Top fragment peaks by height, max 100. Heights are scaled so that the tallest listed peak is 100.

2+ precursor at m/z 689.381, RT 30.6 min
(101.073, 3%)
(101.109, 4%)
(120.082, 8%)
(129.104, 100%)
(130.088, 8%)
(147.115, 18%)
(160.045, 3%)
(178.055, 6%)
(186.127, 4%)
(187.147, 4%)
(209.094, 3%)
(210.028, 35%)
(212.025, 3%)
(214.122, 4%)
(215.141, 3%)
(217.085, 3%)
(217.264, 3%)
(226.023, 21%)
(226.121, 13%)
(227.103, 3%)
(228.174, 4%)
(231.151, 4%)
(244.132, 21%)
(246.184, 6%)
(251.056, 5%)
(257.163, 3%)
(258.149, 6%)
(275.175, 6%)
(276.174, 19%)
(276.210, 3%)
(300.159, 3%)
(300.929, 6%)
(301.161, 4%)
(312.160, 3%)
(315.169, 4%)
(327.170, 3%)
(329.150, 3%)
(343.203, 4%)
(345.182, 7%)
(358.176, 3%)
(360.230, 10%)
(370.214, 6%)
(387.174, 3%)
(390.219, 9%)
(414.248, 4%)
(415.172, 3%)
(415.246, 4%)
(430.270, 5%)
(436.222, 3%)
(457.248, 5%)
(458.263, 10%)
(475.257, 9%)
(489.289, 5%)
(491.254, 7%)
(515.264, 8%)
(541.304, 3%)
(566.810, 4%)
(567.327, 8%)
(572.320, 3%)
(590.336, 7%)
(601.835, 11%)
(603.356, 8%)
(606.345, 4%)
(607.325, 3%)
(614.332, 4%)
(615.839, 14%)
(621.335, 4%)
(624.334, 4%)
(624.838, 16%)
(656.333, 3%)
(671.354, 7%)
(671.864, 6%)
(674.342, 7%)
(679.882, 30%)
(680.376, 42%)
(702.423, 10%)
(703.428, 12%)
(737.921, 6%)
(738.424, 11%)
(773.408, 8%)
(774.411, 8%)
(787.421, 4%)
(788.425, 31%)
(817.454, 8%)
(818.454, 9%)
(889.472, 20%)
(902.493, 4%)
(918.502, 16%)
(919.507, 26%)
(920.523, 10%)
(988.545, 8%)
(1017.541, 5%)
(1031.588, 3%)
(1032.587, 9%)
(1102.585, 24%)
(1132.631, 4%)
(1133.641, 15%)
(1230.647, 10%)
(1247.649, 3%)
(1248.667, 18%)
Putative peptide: FKNVTPTVSEQK
How sure: firm
PTMs: none | Chemical formula: C61H100N16O20 | Taxon: Leuconostoc gelidum | Neutral mass: 1376.747 Da | Order taken from the database: P6-V8, S9-E10
Explained peaks: 147.115 = y1, 275.175 = y2, 491.254 = y4, 889.472 = y8, 988.545 = y9, 1102.585 = y10, 615.839 = y11++, 276.174 = b2, 390.219 = b3, 489.289 = b4, 590.336 = b5, 129.104 = y1-H2O, 130.088 = y1-NH3, 257.163 = y2-H2O, 258.149 = y2-NH3, 674.342 = y6-NH3, 572.320 = b5-H2O, 607.325 = b11-H2O++, 680.376 = parent-H2O++, 300.159 = int(TPT), 315.169 = int(NVT), 101.073 = Q immonium, 101.109 = K immonium, 120.082 = F immonium

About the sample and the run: Experimental condition: material: bacterial cells; medium: meat simulation medium; time: exponential growth phase. Digestion was done with trypsin. Fragmentation by HCD; spectra measured on Q Exactive HF-X.